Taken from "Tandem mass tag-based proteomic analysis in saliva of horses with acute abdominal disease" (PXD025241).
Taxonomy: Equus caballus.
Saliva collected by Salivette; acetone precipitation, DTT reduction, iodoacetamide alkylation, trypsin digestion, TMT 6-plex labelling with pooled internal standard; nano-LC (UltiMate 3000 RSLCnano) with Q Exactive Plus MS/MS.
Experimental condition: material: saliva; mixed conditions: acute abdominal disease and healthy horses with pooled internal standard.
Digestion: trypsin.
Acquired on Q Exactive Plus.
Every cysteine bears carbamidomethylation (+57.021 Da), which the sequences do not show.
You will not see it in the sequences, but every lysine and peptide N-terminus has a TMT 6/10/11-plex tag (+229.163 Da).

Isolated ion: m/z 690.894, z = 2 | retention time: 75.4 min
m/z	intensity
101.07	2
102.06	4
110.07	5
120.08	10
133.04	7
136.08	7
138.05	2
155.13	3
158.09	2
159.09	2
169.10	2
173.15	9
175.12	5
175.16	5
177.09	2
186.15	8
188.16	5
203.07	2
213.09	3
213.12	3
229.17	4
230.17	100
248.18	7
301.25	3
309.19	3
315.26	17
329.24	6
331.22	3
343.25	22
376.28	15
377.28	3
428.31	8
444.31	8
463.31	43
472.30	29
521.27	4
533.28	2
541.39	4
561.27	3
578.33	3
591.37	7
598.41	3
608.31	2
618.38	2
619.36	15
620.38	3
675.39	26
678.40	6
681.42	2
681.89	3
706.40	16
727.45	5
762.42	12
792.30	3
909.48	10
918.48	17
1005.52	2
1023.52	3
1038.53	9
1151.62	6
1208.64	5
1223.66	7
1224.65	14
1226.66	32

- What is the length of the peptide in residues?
  A total of 8 residues.

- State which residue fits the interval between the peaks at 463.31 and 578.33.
  The gap equals 115.02 and corresponds to aspartate (D), which has a residue mass of 115.03.

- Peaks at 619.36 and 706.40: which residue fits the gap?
  The peaks are 87.04 apart, matching serine (S) with residue mass 87.03.

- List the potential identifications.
  1. LEFSPDSK [high]

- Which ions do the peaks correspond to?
  imm. E	102.06
imm. F	120.08
int. DS	203.07
int. PD	213.09
tag ion	230.17
a1+	315.26
b1+	343.25
y1+	376.28
y2+	463.31
b2+	472.30
y3+	578.33
a3+	591.37
b3+	619.36
y4+	675.39
a4+	678.40
p-H2O++	681.89
b4+	706.40
y5+	762.42
y6+	909.48
b6+	918.48
y7+	1038.53

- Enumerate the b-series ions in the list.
  b1, b2, b3, b4 and b6.

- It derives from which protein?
  Latherin (LATH, P82615), residues 95 to 102 (other genes whose proteins hold it: 2).